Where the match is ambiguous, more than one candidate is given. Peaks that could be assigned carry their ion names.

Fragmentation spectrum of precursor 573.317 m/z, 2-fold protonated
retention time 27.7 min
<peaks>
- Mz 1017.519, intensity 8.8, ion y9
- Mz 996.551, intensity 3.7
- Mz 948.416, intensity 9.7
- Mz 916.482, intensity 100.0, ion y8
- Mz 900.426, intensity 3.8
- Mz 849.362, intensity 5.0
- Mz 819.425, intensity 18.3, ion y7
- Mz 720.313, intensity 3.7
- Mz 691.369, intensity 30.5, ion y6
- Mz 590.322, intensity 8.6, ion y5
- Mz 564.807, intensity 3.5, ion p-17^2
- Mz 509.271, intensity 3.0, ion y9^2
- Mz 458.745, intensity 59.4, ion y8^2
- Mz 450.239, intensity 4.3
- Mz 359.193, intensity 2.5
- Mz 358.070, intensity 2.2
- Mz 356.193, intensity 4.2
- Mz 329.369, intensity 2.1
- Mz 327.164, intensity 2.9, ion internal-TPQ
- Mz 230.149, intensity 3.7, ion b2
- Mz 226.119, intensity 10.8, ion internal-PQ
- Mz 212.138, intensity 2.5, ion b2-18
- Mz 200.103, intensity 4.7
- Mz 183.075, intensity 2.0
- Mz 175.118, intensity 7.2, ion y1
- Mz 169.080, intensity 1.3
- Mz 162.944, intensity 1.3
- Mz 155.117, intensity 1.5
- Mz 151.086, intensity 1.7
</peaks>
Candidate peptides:
1) KTPQTTNLSR, 99%
Calculated mass: 1144.6200 Da
Matched intensity: 83%
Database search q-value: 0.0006
Neutral mass: 1144.619 Da
Order not fixed by the main ion series: T6-S9

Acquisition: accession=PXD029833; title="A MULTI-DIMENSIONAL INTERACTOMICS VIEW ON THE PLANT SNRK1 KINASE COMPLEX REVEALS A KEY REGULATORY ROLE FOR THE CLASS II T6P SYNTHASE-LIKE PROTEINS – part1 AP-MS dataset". Biological source: Arabidopsis thaliana. Peptides were produced with trypsin as the protease.